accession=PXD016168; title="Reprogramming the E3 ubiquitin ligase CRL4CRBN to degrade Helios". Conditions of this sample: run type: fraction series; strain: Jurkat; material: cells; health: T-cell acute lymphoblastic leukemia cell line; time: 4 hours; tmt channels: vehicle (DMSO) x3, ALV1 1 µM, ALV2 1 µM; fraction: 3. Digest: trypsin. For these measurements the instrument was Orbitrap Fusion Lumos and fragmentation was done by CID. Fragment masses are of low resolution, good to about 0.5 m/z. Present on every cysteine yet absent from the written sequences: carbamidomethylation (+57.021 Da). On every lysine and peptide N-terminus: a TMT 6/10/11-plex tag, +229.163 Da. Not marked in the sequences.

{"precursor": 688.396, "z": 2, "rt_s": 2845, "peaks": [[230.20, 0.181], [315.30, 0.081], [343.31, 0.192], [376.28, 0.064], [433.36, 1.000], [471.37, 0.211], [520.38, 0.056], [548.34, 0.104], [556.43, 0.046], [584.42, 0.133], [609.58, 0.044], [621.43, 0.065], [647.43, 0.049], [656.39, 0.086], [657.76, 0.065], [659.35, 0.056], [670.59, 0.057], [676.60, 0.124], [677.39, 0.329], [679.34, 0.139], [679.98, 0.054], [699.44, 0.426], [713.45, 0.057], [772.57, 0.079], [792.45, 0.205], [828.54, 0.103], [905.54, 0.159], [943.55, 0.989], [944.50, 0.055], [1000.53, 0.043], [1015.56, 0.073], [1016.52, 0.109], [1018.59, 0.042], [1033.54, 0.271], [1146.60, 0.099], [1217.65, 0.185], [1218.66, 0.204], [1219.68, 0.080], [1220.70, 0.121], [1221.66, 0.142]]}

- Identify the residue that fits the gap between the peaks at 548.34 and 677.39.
  The observed gap, 129.05, agrees with the residue mass of glutamate (E), 129.04.

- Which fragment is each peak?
  y1 = 376.28 | y2 = 433.36 | y3 = 548.34 | y4 = 677.39 | y5 = 792.45 | y6 = 905.54 | y7 = 1033.54 | b1 = 343.31 | b2 = 471.37 | b3 = 584.42 | b4 = 699.44 | b5 = 828.54 | b6 = 943.55 | b7 = 1000.53 | y4-H2O = 659.35 | y7-H2O = 1015.56 | y7-NH3 = 1016.52 | a1 = 315.30 | a3 = 556.43 | parent-H2O 2+ = 679.34 | b6 isotope = 944.50

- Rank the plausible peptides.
  IQIDEDGK (secure)

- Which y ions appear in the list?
  y1, y2, y3, y4, y5, y6 and y7.

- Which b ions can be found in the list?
  b1, b2, b3, b4, b5, b6 and b7.

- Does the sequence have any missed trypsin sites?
  Count: 0.

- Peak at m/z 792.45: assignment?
  Ion y5 is the peak at m/z 792.45: the last 5 residues (DEDGK), charge 1+.